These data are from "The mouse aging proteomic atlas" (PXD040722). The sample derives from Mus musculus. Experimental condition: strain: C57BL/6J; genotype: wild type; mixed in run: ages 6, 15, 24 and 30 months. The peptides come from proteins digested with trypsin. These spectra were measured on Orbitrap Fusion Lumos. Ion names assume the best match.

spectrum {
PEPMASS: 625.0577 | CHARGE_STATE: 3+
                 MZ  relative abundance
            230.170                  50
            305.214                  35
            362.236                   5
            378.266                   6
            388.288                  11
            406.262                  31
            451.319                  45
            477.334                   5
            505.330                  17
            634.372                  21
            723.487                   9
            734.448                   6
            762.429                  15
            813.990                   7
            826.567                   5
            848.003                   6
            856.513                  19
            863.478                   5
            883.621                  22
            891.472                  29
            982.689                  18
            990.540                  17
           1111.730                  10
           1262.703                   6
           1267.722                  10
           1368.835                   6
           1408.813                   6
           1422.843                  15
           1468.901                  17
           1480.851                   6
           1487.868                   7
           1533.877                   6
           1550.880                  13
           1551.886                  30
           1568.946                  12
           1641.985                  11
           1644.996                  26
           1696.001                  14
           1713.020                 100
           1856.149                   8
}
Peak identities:
- 451.319: y1
- 883.621: y2
- 982.689: y3
- 1111.730: y4
- 1368.835: y6
- 734.448: y7++
- 406.262: b1
- 505.330: b2
- 634.372: b3
- 762.429: b4
- 891.472: b5
- 990.540: b6
- 1422.843: b7
- 378.266: a1
- 477.334: a2
- 863.478: a5
- 305.214: cleaved tag
Sequences that fit:
#1 [TMTpro]-TVEQEVK[TMTpro]K[TMTpro] | 99%
Modifications: a TMTpro tag on the N-terminus, a TMTpro tag on K7 and a TMTpro tag on K8
Error: +0.6 ppm
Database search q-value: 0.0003
Taxon: Mus musculus
Order not fixed by the main ion series: none